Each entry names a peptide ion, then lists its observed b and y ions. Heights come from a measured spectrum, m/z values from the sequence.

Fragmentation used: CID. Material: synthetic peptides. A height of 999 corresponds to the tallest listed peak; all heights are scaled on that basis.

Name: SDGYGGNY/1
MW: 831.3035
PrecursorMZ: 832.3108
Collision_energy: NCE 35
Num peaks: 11
260.088 31 b3
296.124 78 y2
353.146 62 y3
410.167 421 y4
423.151 140 b4
480.173 203 b5
537.194 281 b6
573.230 359 y5
630.252 874 y6
651.237 999 b7
745.279 47 y7

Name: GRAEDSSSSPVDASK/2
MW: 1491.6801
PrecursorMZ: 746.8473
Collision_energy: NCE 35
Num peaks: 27
214.130 10 b2
234.145 100 y2
285.167 20 b3
305.182 310 y3
414.210 110 b4
420.209 230 y4
487.712 10 b10++
519.277 40 y5
529.237 999 b5
537.247 20 b11++
594.760 30 b12++
616.269 509 b6
630.279 40 b13++
673.795 30 b14++
703.362 220 y7
718.337 10 y14++
790.394 200 y8
877.365 669 b9
964.458 759 y10
974.417 20 b10
1073.486 380 b11
1079.485 120 y11
1188.513 899 b12
1208.528 20 y12
1259.550 360 b13
1279.565 70 y13
1346.582 190 b14

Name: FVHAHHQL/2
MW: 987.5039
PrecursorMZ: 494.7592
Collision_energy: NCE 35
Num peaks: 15
247.144 60 b2
260.160 50 y2
303.161 10 y5++
365.183 60 b6++
371.691 999 y6++
384.203 190 b3
397.219 160 y3
421.225 80 y7++
429.212 539 b7++
455.240 110 b4
534.278 150 y4
592.299 120 b5
605.315 240 y5
729.358 280 b6
742.374 220 y6

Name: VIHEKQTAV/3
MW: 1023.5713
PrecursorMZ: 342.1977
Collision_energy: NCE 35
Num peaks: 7
118.086 80 y1
350.219 20 b3
368.211 10 b6++
406.717 50 y7++
418.735 30 b7++
454.253 999 b8++
463.259 230 y8++

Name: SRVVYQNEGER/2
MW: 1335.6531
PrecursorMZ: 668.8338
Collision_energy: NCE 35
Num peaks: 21
244.140 196 b2
343.209 98 b3
361.183 509 y3
367.203 39 b6++
442.277 215 b4
488.746 20 b8++
490.226 98 y4
497.733 39 y8++
581.778 78 b10++
604.269 411 y5
605.341 313 b5
625.318 78 y10++
732.327 196 y6
733.399 333 b6
847.442 196 b7
895.390 725 y7
976.485 823 b8
994.459 431 y8
1033.506 118 b9
1093.527 509 y9
1162.549 999 b10

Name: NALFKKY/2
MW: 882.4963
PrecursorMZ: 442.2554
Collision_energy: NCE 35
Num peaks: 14
182.081 360 y1
186.087 340 b2
293.173 40 y4++
299.171 599 b3
310.176 320 y2
349.715 220 y5++
351.719 120 b6++
385.234 360 y6++
446.240 50 b4
574.335 30 b5
585.340 979 y4
698.424 999 y5
702.430 330 b6
769.461 50 y6

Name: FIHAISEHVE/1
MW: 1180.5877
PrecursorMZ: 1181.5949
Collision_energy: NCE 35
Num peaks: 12
384.188 10 y3
398.219 30 b3
469.256 70 b4
582.340 120 b5
600.262 60 y5
669.372 50 b6
713.346 60 y6
784.384 60 y7
798.414 160 b7
921.442 170 y8
935.473 549 b8
1034.526 999 y9

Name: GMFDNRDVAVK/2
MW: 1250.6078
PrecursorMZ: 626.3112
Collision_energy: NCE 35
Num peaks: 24
189.069 10 b2
246.181 150 y2
317.218 120 y3
336.138 10 b3
361.158 20 b6++
401.233 430 y7++
416.287 609 y4
451.165 40 b4
458.746 60 y8++
468.206 20 b8++
503.724 90 b9++
531.314 30 y5
532.280 250 y9++
553.258 30 b10++
597.800 50 y10++
687.415 20 y6
721.309 40 b6
801.458 200 y7
836.336 999 b7
916.485 80 y8
935.404 270 b8
1006.441 799 b9
1063.553 70 y9
1105.510 989 b10